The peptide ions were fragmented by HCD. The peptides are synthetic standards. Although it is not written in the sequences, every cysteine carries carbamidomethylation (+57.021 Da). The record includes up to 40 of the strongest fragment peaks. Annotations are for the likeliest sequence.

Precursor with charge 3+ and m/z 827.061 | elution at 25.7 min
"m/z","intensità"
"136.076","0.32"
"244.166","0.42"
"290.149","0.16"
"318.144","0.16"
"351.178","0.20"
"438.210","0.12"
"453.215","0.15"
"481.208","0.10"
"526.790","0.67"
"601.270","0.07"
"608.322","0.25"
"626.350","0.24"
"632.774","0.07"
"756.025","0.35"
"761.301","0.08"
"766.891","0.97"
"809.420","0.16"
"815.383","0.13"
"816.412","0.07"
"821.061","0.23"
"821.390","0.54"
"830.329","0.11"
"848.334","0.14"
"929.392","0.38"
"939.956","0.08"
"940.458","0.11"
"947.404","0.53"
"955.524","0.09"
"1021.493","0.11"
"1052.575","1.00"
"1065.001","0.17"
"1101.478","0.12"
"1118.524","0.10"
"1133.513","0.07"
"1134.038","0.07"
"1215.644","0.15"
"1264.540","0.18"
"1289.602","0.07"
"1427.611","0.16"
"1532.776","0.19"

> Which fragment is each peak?
244.166 → y2+
626.350 → y6+
955.524 → y9+
1052.575 → y10+
526.790 → y10++
1215.644 → y11+
608.322 → y11++
1532.776 → y14+
766.891 → y14++
939.956 → y17++
1021.493 → y18++
1065.001 → y19++
756.025 → y20+++
351.178 → b3+
438.210 → b4+
601.270 → b5+
761.301 → b6+
848.334 → b7+
947.404 → b8+
1101.478 → b10+
1264.540 → b11+
632.774 → b11++
1427.611 → b12+
830.329 → b7-H2O+
929.392 → b8-H2O+
821.061 → p-H2O+++
821.390 → p-NH3+++
318.144 → internal PGY
481.208 → internal PGYY
136.076 → Imm-Y
940.458 → y17++ iso1

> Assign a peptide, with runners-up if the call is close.
VNHSYCSVPGYYPSNKPGVEPK, secure